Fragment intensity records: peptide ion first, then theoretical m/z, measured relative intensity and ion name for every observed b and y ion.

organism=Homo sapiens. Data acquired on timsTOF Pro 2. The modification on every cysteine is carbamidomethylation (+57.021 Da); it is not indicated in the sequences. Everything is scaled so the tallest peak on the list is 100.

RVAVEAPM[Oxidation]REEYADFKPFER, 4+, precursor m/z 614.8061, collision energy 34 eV
412.227	70	y6 2+
426.282	66	b4
548.283	54	y4
555.325	38	b5
626.362	48	b6
642.822	15	b11 2+
817.386	64	b14 2+
867.401	28	y13 2+
890.920	100	b15 2+
1026.551	45	b9

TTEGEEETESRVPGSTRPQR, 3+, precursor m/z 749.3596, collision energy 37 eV
449.746	54	y8 2+
620.847	76	y11 2+
647.252	73	b6
685.368	65	y12 2+
800.414	39	y14 2+
864.935	93	y15 2+
957.967	45	y17 2+
1022.488	82	y18 2+
1036.480	100	b19 2+
1348.586	50	b12

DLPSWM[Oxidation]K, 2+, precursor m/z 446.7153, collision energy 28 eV
229.118	59	b2
294.148	79	y2
480.228	72	y3
567.260	100	y4
664.312	78	y5

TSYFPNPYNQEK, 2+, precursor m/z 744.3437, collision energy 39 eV
352.150	52	b3
404.214	24	y3
499.219	56	b4
518.257	45	y4
596.271	46	b5
710.314	55	b6
778.373	53	y6
892.416	19	y7
970.430	27	b8
989.469	100	y8
1136.537	44	y9
1299.600	31	y10

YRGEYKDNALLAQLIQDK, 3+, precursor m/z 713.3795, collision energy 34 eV
390.198	62	y3
456.714	46	b7 2+
464.777	81	y8 2+
503.282	53	y4
506.236	70	b4
549.254	70	b9 2+
605.796	89	b10 2+
616.366	66	y5
662.338	70	b11 2+
669.299	52	b5
697.857	65	b12 2+
744.425	83	y6
761.886	100	b13 2+
797.394	51	b6
815.462	65	y7
818.428	97	b14 2+
874.970	79	b15 2+
909.983	74	y16 2+
912.421	21	b7
928.546	77	y8
938.999	67	b16 2+
996.513	59	b17 2+
1041.630	40	y9
1097.501	41	b9
1112.667	68	y10
1226.710	33	y11
1341.737	8	y12
1394.706	37	b12
1522.765	32	b13

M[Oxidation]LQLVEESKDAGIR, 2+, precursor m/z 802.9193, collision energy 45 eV
261.127	70	b2
389.185	48	b3
416.262	50	y4
502.269	54	b4
531.289	66	y5
601.338	76	b5
659.383	38	y6
730.380	52	b6
746.416	60	y7
875.458	58	y8
1004.501	54	y9
1103.569	100	y10
1189.577	15	b10
1216.653	19	y11
1317.635	18	b12
1344.712	38	y12
1430.720	46	b13

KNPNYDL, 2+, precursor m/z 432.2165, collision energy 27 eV
247.129	66	y2
410.192	94	y3
454.241	100	b4
617.304	84	b5
621.288	49	y5
732.331	82	b6